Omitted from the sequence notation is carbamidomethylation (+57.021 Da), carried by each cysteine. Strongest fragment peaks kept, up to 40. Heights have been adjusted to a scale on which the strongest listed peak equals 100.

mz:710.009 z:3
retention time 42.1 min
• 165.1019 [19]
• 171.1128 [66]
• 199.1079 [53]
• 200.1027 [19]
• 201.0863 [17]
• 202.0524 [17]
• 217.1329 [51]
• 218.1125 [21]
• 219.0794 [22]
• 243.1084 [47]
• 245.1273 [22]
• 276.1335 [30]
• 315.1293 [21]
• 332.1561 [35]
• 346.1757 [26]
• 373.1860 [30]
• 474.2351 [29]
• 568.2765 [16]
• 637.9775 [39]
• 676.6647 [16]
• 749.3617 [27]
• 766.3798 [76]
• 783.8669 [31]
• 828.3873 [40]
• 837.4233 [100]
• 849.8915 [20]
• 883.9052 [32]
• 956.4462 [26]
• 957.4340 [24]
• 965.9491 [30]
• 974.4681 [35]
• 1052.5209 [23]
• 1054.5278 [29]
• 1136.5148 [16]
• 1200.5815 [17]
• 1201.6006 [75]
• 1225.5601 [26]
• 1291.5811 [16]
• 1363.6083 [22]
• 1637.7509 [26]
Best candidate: TPFQSTLESYHAPTHVNQA
Confidence: 99%
PTMs: none
Elemental formula: C94H138N26O31
Calculated monoisotopic mass: 2127.0021 Da
Bond coverage: 9 of 18
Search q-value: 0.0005
Protein match: Mid2 domain-containing protein (SMACR_05263, A0A8S8ZWM0)
Organism: Sordaria macrospora
Observed mass: 2127.005 Da
Peptide ends: one end was not made by the enzyme
Fragment assignments: 837.4233 [y8] | 766.3798 [y7] | 171.1128 [a2] | 199.1079 [b2] | 217.1329 [int. PF-CO] | 243.1084 [int. NQ] | 974.4681 [y9] | 332.1561 [y3] | 373.1860 [int. PFQ] | 276.1335 [y5-NH3^2+] | 474.2351 [b4] | 749.3617 [y7-NH3] | 1637.7509 [y15-NH3] | 956.4462 [y17-H2O^2+] | 346.1757 [b3] | 245.1273 [int. PF] | 218.1125 [y2] | 315.1293 [y3-NH3] | 200.1027 [y2-H2O] | 201.0863 [y2-NH3] | 1136.5148 [b10-H2O] | 1291.5811 [b11] | 568.2765 [y5]

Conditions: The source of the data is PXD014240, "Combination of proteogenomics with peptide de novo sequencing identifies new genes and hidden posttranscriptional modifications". Taxonomy: Sordaria macrospora. Sample details: strain: R19027 (wild type); genotype: wild type; genome: PRJNA391581; material: mycelium; time: 7 days; medium: BMM liquid medium; method: trypsin digestion, pH 8. The enzyme used for digestion was trypsin.